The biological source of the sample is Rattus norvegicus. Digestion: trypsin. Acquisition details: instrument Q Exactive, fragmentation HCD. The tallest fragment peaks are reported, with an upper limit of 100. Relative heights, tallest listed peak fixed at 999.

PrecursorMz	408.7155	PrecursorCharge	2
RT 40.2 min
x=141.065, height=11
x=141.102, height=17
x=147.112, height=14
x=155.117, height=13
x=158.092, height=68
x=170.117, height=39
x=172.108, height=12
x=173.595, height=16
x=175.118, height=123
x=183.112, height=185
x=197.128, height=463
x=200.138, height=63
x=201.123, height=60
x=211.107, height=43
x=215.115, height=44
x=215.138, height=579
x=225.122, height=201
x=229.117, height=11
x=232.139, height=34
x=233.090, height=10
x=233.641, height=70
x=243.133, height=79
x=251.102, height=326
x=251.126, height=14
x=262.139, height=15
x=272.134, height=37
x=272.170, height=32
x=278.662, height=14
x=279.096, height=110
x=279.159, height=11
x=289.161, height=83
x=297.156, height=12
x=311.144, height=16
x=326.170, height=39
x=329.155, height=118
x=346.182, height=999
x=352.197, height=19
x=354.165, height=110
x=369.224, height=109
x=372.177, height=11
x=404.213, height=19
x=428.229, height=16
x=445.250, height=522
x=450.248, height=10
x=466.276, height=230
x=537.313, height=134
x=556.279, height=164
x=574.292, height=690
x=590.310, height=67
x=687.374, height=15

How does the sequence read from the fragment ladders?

The uncharged mass of the precursor at m/z 408.7155 (2+) is 815.416 Da.

Take water plus a proton (19.018) as the start and read the y series from the C-terminus:
y1 175.118: +156.100 = R
y2 232.139: +57.021 = G
y3 289.161: +57.022 = G
y4 346.182: +57.021 = G
y5 445.250: +99.068 = V
y6 574.292: +129.042 = E
y7 687.374: +113.082 = L/I
The gap from the last y ion to the whole peptide (MH+) is 129.05, which corresponds to E

b ions: N-terminus first, starting mass one proton (1.007):
b2 243.133: +242.126 = possibly E + L/I, or K + N
b3 372.177: +129.044 = E

This spectrum was matched to EIEVGGGR, which has a computed mass of 815.414 Da. The steps do not tell L from I, so the letters chosen there are not shown by the ladders.

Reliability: 99%
Identified fragments:
| m/z | ion |
|---|---|
| 158.09 | y1-17 |
| 173.60 | y4^2+ |
| 175.12 | y1 |
| 201.12 | EV-28 internal |
| 211.11 | EV-18 internal |
| 215.12 | y2-17 |
| 215.14 | a2 |
| 225.12 | b2-18 |
| 229.12 | EV internal |
| 232.14 | y2 |
| 243.13 | b2 |
| 272.13 | y3-17 |
| 289.16 | y3 |
| 329.16 | y4-17 |
| 346.18 | y4 |
| 354.17 | b3-18 |
| 372.18 | b3 |
| 445.25 | y5 |
| 556.28 | y6-18 |
| 574.29 | y6 |
| 687.37 | y7 |